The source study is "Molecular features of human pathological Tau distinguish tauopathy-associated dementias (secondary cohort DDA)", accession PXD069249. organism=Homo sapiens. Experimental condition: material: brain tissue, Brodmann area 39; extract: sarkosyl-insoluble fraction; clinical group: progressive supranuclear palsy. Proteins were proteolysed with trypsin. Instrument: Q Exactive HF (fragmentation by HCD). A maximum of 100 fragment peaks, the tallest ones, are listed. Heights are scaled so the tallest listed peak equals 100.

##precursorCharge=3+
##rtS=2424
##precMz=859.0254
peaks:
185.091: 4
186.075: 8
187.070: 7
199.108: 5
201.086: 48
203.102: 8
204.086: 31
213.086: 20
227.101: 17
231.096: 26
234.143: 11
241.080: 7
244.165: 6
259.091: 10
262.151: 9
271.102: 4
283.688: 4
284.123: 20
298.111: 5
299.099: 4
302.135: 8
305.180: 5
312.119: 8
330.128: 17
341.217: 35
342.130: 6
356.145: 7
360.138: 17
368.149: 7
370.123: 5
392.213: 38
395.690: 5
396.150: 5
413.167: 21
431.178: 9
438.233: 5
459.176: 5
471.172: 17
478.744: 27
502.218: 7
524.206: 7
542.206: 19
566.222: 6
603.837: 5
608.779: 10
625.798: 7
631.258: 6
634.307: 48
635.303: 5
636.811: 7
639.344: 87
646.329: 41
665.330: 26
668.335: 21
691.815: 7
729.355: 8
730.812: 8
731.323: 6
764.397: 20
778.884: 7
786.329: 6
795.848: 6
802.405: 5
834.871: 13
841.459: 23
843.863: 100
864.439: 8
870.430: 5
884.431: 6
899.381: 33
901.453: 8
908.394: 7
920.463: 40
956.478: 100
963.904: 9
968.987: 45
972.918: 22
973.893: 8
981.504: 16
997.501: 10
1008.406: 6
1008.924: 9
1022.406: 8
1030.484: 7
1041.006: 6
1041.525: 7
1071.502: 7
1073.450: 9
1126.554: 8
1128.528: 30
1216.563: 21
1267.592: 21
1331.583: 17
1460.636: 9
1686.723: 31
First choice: AETEEAEEPEEDGEEHVC(+71.04)VSASK (medium)
Observed mass: 2574.054 Da
Peak annotations: 201.09 b2; 234.14 y2; 284.12 b3-H2O; 302.14 b3; 305.18 y3; 312.12 int. EEA-H2O; 330.13 int. EEA; 342.13 int. ETE-H2O; 356.15 int. EEP; 360.14 int. ETE; 392.21 y4; 396.15 int. EEH; 413.17 b4-H2O; 431.18 b4; 471.17 int. PEED; 542.21 b5-H2O; 608.78 y11(2+); 631.26 b6; 665.33 y6; 730.81 y13(2+); 764.40 y7; 786.33 y14-H2O(2+); 834.87 y15-H2O(2+); 843.86 y15(2+); 884.43 y8-NH3; 899.38 y16-H2O(2+); 901.45 y8; 908.39 y16(2+); 963.90 y17-H2O(2+); 972.92 y17(2+); 1030.48 y9; 1216.56 y11; 1331.58 y12; 1460.64 y13; 1686.72 y15